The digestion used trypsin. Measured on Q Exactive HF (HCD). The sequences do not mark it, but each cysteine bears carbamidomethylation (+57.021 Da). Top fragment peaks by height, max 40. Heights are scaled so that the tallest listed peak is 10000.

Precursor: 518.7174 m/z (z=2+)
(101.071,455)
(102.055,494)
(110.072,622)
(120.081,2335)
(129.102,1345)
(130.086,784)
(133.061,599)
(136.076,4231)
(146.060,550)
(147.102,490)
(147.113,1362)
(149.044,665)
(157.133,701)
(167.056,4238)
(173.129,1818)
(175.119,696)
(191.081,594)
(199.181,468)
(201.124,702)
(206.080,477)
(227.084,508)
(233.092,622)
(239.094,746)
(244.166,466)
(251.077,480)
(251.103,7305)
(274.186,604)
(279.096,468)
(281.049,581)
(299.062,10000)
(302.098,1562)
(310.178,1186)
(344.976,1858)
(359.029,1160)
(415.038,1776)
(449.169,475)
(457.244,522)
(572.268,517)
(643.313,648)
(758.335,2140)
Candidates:
1. DYDADFYK (secure)
Mods: none
Elemental formula: C48H61N9O17
Mass error: +1.6 ppm
Intensity explained: 43%
Bonds covered: 6 of 7
Neutral mass: 1035.420 Da
Specificity: one end was not made by the enzyme
Fragment annotation: imm. F (120.081) | y1-H2O (129.102) | y1-NH3 (130.086) | imm. Y (136.076) | y1 (147.113) | a2 (251.103) | b2 (279.096) | internal DAD (302.098) | y2 (310.178) | internal DADF (449.169) | y3 (457.244) | y4 (572.268) | y5 (643.313) | y6 (758.335)